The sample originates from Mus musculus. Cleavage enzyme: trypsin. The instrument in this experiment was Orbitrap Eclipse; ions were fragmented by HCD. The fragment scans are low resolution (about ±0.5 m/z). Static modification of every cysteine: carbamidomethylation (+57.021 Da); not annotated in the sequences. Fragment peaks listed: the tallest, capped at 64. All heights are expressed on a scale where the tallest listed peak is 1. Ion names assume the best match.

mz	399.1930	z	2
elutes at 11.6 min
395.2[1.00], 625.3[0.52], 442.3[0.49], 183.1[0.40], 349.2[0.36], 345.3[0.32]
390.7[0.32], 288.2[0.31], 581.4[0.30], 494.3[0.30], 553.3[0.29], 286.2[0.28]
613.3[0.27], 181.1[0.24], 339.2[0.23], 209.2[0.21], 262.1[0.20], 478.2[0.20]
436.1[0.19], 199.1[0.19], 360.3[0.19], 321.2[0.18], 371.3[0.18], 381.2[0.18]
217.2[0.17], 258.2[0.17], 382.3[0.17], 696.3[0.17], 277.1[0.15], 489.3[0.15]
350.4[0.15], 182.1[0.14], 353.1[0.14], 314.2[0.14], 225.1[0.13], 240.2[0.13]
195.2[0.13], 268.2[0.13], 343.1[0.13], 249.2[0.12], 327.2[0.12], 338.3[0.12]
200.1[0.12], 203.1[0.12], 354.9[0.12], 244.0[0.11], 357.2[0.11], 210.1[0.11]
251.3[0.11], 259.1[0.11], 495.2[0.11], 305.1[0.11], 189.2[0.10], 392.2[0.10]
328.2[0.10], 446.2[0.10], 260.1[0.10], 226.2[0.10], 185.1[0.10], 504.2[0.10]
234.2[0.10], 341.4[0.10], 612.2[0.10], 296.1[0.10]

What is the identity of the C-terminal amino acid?
Arginine (R).

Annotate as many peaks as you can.
338.3: y2 +YR; 395.2: y3 +G; 494.3: y4 +V; 581.4: y5 +S; 217.2: b2 +ES; 199.1: b2-H2O; 286.2: b3-H2O; 189.2: a2; 495.2: y4 13C

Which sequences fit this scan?
ESSVGYR
ID confidence: 95%

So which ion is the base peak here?
m/z 395.2 is labelled y3, which refers to the last 3 residues (GYR), charge 1+.